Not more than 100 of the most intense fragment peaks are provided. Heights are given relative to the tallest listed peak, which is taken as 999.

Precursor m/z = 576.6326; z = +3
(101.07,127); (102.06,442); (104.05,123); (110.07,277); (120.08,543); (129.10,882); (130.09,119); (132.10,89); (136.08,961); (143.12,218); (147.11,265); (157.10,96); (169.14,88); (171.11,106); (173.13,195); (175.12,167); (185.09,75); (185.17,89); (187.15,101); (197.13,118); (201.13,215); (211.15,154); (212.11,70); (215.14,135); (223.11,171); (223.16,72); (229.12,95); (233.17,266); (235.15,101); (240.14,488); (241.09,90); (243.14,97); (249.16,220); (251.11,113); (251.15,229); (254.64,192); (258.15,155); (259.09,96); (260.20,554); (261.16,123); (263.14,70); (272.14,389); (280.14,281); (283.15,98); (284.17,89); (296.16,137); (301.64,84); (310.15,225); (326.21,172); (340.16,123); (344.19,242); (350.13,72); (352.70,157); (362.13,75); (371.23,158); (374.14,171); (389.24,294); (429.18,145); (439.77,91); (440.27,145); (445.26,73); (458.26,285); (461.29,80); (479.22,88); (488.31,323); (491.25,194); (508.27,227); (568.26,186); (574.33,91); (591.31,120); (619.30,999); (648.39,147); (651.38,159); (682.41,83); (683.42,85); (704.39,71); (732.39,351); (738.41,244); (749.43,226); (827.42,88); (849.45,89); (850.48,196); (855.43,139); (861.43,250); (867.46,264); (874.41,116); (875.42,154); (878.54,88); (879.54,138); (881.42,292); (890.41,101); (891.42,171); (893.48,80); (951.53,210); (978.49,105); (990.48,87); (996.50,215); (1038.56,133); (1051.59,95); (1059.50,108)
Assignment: AAHPNQLEESYVEKI
Match confidence: very strong, 99%
Not ruled out: n/a
Mods: none
Error: +13.5 ppm
Intensity explained: 38%
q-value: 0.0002
Protein match: tRNA (Adenosine(37)-N6)-threonylcarbamoyltransferase complex dimerization subunit type 1 TsaB (tsaB, A0AAW9K3N9)
Residues the ladder does not order: A1-H3, P4-N5
What each peak is: 619.30 b_6 | 136.08 imm(Y) | 260.20 y_2 | 102.06 imm(E) | 732.39 b_7 | 488.31 y_4 | 389.24 y_3 | 280.14 b_3 | 110.07 imm(H) | 867.46 y_7 | 861.43 b_8 | 738.41 y_6 | 310.15 b_6²⁺ | 996.50 y_8 | 491.25 b_5 | 651.38 y_5 | 371.23 y_3-H2O | 101.07 imm(Q) | 340.16 internal PNQ | 591.31 a_6 | 1059.50 b_10-H2O | 978.49 y_8-H2O | 132.10 y_1 | 849.45 y_7-H2O | 479.22 internal ESYV | 990.48 b_9 | 301.64 b_6-NH3²⁺ | 704.39 a_7

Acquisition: Peptides were generated by digestion with trypsin. Acquired on Q Exactive HF-X with HCD.